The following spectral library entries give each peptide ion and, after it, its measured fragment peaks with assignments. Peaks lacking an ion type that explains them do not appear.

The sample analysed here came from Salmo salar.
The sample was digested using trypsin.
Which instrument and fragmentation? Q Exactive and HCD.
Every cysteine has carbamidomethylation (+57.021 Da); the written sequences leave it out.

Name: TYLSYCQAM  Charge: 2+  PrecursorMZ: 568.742
* 101.071;17% (imm Q)
* 104.053;31% (imm M)
* 133.043;25% (imm C(cam))
* 136.076;64% (imm Y)
* 150.058;87% (y(1))
* 173.128;13% (int(LS-CO))
* 200.103;4% (int(QA))
* 201.123;7% (int(LS))
* 221.095;24% (y(2))
* 223.108;4% (int(SY-CO))
* 237.123;100% (a(2))
* 251.103;4% (int(SY))
* 265.118;44% (b(2))
* 289.096;26% (int(CQ))
* 296.106;4% (int(YC-CO))
* 324.102;7% (int(YC))
* 331.143;6% (y(3)-H2O)
* 360.134;8% (int(CQA))
* 378.202;7% (b(3))
* 411.133;7% (int(SYC))
* 447.223;8% (b(4)-H2O)
* 452.159;7% (int(YCQ))
* 465.236;5% (b(4))
* 492.160;4% (y(4)-NH3)
Probability: 99%